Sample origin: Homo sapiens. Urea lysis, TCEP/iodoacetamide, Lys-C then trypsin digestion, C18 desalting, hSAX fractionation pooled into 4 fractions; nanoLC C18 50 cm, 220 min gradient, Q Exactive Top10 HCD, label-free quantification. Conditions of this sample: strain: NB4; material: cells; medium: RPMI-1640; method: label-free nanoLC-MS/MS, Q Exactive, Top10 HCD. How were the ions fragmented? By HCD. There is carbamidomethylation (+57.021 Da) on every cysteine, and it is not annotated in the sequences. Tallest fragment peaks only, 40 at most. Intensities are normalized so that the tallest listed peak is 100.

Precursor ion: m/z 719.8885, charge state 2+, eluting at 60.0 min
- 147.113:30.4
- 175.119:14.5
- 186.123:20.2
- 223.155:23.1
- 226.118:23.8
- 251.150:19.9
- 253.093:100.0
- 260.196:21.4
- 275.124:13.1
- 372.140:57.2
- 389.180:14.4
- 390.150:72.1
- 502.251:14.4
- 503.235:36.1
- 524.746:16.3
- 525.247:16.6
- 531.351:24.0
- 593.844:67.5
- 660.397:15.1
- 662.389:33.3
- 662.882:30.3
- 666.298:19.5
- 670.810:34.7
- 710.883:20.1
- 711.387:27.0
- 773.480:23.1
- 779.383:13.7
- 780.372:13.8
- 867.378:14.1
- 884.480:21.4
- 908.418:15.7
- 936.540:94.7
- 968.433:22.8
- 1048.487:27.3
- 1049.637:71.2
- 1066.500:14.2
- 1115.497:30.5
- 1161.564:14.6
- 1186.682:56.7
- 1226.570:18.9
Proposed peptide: DHHIYLEGTLLK (prob. 99%)
Mods: none | Formula: C66H103N17O19 | Precursor error: +0.6 ppm | Backbone bonds with an ion: 9 of 11 | Species: Homo sapiens | Neutral mass: 1437.762 Da | Order taken from the database: D1-H2, G8-T9
Annotation:
147.113,y1
223.155,internal-HI-CO
251.150,internal-HI
253.093,b2
260.196,y2
275.124,internal-HH
372.140,b3-H2O
390.150,b3
503.235,b4
524.746,b9-H2O^2+
525.247,b9-H2O^2+ isotope
531.351,y5
593.844,y10^2+
660.397,y6
666.298,b5
710.883,precursor-H2O^2+
711.387,precursor-H2O^2+ isotope
773.480,y7
779.383,b6
908.418,b7
936.540,y8
1048.487,b9-H2O
1066.500,b9
1161.564,b10-H2O
1186.682,y10